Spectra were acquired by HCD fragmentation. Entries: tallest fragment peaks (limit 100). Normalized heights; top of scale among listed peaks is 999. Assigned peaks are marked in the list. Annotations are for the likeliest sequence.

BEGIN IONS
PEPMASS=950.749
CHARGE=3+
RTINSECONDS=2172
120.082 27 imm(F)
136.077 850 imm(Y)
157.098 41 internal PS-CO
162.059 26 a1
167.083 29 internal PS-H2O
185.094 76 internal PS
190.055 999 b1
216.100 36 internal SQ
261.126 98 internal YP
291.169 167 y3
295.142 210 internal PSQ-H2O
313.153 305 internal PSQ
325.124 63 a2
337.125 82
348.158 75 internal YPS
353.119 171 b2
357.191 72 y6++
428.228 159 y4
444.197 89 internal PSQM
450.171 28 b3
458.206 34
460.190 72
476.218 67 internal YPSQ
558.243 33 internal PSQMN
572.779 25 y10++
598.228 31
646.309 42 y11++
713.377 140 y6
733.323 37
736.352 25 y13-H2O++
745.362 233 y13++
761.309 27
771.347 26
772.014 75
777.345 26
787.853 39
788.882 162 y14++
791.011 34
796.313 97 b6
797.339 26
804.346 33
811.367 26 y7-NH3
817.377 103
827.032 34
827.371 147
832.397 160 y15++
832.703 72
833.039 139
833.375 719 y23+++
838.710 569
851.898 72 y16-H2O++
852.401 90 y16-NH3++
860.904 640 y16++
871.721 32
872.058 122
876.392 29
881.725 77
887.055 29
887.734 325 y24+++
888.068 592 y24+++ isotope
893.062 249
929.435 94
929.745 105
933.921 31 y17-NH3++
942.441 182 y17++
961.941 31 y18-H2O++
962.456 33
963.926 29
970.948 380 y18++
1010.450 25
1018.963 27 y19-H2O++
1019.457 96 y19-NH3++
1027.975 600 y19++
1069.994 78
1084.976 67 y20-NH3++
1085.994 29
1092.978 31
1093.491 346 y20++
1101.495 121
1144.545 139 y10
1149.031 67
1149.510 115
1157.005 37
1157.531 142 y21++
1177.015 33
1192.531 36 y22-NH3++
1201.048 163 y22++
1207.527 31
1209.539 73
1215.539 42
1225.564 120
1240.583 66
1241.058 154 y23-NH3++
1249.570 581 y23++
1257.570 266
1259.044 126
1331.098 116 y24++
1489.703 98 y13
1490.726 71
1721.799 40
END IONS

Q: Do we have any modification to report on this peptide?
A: Yes, it carries acetylation on the N-terminus and oxidation on M1.

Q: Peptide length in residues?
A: Residues: 25.

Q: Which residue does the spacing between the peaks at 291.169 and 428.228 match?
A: The residue matching the gap of 137.059 is histidine (H), residue mass 137.059.

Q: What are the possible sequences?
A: {"[Acetyl]-M[Oxidation]YPSQMNGYGSSPTFSQTDREHGSK": "99%"}